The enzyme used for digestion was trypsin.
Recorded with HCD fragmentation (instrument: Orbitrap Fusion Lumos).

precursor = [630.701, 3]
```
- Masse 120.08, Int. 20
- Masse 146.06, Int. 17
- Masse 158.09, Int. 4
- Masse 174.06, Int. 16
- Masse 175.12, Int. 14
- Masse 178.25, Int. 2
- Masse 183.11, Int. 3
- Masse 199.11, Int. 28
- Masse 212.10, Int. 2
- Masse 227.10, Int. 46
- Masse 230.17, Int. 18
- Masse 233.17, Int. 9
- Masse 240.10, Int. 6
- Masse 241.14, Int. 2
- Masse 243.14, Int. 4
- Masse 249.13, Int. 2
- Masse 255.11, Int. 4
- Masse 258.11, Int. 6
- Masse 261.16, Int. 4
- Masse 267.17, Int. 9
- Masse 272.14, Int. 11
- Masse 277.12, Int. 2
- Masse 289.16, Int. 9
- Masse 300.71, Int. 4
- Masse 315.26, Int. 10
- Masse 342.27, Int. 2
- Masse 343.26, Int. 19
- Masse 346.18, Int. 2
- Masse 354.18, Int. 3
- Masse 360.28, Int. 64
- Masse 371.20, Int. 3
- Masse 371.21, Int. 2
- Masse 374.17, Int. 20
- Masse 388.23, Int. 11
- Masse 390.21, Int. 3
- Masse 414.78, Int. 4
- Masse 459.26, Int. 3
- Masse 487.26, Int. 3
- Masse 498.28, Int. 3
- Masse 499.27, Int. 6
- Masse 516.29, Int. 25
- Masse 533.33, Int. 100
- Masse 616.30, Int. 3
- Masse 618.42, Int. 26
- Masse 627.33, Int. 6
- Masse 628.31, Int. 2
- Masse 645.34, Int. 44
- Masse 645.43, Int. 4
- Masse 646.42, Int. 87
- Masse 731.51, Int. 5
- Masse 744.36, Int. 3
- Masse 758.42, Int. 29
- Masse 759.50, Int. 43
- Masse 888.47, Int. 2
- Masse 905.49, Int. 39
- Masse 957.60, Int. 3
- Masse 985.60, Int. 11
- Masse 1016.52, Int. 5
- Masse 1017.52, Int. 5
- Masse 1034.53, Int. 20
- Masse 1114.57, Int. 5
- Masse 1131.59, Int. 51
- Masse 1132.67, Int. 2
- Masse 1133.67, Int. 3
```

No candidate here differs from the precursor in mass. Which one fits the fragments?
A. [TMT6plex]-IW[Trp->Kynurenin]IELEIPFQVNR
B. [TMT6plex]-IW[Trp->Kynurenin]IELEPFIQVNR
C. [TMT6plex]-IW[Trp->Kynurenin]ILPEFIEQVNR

(C)

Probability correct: 90%
Peak labels:
mz,ion
120.08,immonium F
158.09,y1-NH3
175.12,y1
199.11,internal PE-CO
227.10,internal PE
230.17,whole tag
233.17,internal FI-CO
240.10,internal EQ-H2O
243.14,internal IE
249.13,internal EF-CO
258.11,internal EQ
261.16,internal FI
272.14,y2-NH3
277.12,internal EF
289.16,y2
315.26,a1
343.26,b1
371.20,internal IEQ
371.21,y3-NH3
374.17,internal PEF
388.23,y3
390.21,internal EFI
487.26,internal LPEF
498.28,y4-H2O
499.27,y4-NH3
516.29,y4
533.33,b2
616.30,internal PEFIE
618.42,a3
627.33,y5-H2O
628.31,y5-NH3
645.34,y5
646.42,b3
731.51,a4
744.36,internal PEFIEQ
758.42,y6
759.50,b4
888.47,y7-NH3
905.49,y7
957.60,a6
985.60,b6
1016.52,y8-H2O
1017.52,y8-H2O isotope
1034.53,y8
1114.57,y9-NH3
1131.59,y9
1132.67,b7
1133.67,b7 isotope